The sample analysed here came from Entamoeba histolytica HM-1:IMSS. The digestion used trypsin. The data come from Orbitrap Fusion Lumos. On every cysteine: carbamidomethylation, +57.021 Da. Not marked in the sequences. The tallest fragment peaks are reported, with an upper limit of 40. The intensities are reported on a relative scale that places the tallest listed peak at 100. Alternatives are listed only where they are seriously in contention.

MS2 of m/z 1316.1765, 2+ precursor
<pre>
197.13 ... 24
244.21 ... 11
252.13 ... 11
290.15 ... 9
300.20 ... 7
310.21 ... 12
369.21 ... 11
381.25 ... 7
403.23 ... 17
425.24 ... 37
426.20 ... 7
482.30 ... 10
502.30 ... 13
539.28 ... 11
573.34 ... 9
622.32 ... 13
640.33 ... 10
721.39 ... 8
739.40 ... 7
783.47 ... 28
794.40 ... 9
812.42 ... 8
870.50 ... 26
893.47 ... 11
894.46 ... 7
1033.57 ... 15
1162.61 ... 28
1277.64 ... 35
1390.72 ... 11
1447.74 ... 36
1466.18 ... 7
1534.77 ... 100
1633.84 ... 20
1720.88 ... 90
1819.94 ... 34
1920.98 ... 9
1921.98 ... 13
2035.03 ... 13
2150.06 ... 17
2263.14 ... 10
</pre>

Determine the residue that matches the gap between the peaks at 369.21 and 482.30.
The match is leucine or isoleucine (L/I): gap 113.09, residue mass 113.08.

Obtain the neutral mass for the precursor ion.
Mass (neutral) 2630.338 Da, computed as (m/z − 1.00728) × 2.

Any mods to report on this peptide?
No, there is none to report.

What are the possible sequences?
ATPVLDNTVSVSGIDEYSPLAVIDR
Conf.: secure

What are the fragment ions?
{"y_14": 1534.77, "y_16": 1720.88, "int(PVLD)": 425.24, "y_13": 1447.74, "y_11": 1277.64, "y_17": 1819.94, "y_7": 783.47, "y_10": 1162.61, "y_8": 870.50, "int(PV)": 197.13, "y_15": 1633.84, "y_3": 403.23, "y_20": 2150.06, "y_9": 1033.57, "y_18 isotope": 1921.98, "y_4": 502.30, "y_19": 2035.03, "int(PVL)": 310.21, "int(PVLDN)": 539.28, "b_9-H2O": 893.47, "b_4": 369.21, "y_12": 1390.72, "b_3-H2O": 252.13, "y_21": 2263.14, "int(PVLDNT)": 640.33, "b_5": 482.30, "y_18": 1920.98, "b_8-H2O": 794.40, "y_5": 573.34, "y_2": 290.15, "b_8": 812.42, "int(PLAV)": 381.25, "b_9-NH3": 894.46}